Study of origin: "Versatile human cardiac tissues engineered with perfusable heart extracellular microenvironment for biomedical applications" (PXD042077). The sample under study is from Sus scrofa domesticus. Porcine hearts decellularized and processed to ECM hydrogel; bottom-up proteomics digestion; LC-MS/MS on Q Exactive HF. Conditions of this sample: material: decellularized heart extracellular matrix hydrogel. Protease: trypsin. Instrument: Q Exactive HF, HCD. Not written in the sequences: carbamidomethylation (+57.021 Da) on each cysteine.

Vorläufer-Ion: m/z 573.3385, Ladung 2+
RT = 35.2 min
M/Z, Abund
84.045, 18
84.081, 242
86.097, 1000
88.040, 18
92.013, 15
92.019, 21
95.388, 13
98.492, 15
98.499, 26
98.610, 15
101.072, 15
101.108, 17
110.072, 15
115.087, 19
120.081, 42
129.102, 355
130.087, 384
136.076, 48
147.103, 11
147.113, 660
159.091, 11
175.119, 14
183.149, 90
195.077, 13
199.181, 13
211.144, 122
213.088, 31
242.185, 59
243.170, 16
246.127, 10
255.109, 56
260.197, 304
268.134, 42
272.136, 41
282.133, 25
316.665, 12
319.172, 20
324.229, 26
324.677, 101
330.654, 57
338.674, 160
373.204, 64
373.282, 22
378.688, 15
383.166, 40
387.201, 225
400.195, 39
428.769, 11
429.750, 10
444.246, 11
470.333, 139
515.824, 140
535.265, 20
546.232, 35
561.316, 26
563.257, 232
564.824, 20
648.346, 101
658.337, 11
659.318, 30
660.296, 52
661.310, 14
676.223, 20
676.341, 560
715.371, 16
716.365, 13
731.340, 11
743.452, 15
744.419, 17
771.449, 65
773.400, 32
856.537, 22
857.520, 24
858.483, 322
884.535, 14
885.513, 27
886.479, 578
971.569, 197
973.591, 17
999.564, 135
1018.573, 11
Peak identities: y1 (147.113) | y2 (260.197) | y3 (373.282) | y4 (470.333) | y8²⁺ (515.824) | b2 (272.136) | b3 (400.195) | b4 (563.257) | b4²⁺ (282.133) | b5 (676.341) | b5²⁺ (338.674) | b6 (773.400) | b6²⁺ (387.201) | b7 (886.479) | b8 (999.564) | y1-H2O (129.102) | y1-NH3 (130.087) | y2-H2O (242.185) | y2-NH3 (243.170) | y7-NH3 (857.520) | b2-NH3 (255.109) | b3-NH3 (383.166) | b4-NH3 (546.232) | b5-H2O (658.337) | b5-NH3 (659.318) | b6-NH3²⁺ (378.688) | a1 (88.040) | a4 (535.265) | a5 (648.346) | a7 (858.483) | a8 (971.569) | precursor-NH3²⁺ (564.824) | int(LP-CO) (183.149) | int(LP) (211.144) | int(LPL) (324.229) | int(RQYL) (561.316) | imm. Q-NH3 (84.045) | imm. K-NH3 (84.081) | imm. L/I (86.097) | imm. Q (101.072) | imm. K (101.108) | imm. Y (136.076)
Best candidate: DRQYLPLIK, probability 99%
PTMs: none
Chemical formula: C53H88N14O14
Calculated monoisotopic mass: 1144.6604 Da
Matched intensity: 88%
Bonds covered: 8 of 8
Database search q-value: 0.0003
Precursor neutral mass: 1144.662 Da
Residues whose order the peaks leave open: none